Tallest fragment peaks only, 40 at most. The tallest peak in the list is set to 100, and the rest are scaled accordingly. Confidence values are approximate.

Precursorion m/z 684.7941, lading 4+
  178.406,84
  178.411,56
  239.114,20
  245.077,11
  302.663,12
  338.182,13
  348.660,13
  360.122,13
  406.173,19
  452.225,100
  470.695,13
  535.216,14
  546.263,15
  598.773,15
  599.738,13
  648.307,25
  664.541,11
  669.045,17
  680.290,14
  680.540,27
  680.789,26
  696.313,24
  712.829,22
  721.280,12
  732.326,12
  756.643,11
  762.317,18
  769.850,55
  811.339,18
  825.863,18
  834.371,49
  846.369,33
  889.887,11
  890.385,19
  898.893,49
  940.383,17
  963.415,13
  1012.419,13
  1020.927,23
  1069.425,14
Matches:
1) THVNPM[+15.9949]DEEENEVNHVNGEQENR [99%]
PTMs: oxidation on M6 | Monoisotopic mass: 2735.1478 Da | Intensity explained: 80% | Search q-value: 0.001 | Protein: WD repeat-containing protein 48 (WDR48, Q8TAF3) | Taxon: Homo sapiens | Residues the ladder does not order: T1-H2, P5-M6, N14-V16, G18-E19, Q20-R23
Fragment annotation: 546.26 is y(4), 732.33 is y(6), 846.37 is y(7), 598.77 is y(10)(2+), 648.31 is y(11)(2+), 712.83 is y(12)(2+), 769.85 is y(13)(2+), 834.37 is y(14)(2+), 898.89 is y(15)(2+), 963.42 is y(16)(2+), 1020.93 is y(17)(2+), 762.32 is y(19)(3+), 239.11 is b(2), 338.18 is b(3), 452.23 is b(4), 696.31 is b(6), 348.66 is b(6)(2+), 811.34 is b(7), 406.17 is b(7)(2+), 940.38 is b(8), 470.70 is b(8)(2+), 1069.43 is b(9), 535.22 is b(9)(2+), 599.74 is b(10)(2+), 721.28 is b(12)(2+), 825.86 is y(14)-17(2+), 889.89 is y(15)-18(2+), 890.39 is y(15)-17(2+), 1012.42 is y(17)-17(2+), 680.29 is prec-18(4+), 680.54 is prec-17(4+), 245.08 is internal DE, 360.12 is internal PM[+15.9949]D, 680.79 is prec-17(4+) M+1

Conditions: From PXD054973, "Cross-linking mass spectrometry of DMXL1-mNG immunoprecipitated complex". Organism: Homo sapiens. Cross-linking mass spectrometry was used to capture protein interactions within the DMXL1 complex, which relates to V-ATPase. DMXL1 tagged with mNeonGreen was affinity-purified from U2OS cells and the immune complexes were cross-linked on beads with DSSO. The protein sample was treated with trypsin for digestion. Instrument used: Orbitrap Fusion Lumos. Fragmentation used: HCD.